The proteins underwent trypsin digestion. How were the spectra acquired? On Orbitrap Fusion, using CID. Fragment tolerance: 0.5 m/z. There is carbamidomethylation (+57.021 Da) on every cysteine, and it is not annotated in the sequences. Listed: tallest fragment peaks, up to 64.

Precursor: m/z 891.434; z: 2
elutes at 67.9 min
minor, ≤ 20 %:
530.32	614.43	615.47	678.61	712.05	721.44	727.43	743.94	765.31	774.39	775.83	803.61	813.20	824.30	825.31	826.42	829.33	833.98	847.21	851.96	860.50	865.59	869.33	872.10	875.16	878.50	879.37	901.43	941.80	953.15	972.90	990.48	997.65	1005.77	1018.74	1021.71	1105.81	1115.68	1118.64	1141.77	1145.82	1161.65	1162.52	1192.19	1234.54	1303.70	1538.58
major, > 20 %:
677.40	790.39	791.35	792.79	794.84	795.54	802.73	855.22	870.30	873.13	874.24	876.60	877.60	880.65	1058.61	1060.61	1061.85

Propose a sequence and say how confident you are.
ESDFGQQLSIFGNDPK (prob. 99%)

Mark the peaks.
530.32,y5
677.40,y6
774.39,b7-H2O
790.39,y7
860.50,y8-NH3
877.60,y8
878.50,y8 isotope
990.48,y9
1118.64,y10
1234.54,b11-H2O
1303.70,y12
1538.58,b14

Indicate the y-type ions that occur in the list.
y5, y6, y7, y8, y9, y10 and y12.

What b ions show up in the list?
b14.

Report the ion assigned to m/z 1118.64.
The peak at m/z 1118.64 is assigned to y10, which represents the last 10 residues (QLSIFGNDPK), charge 1+.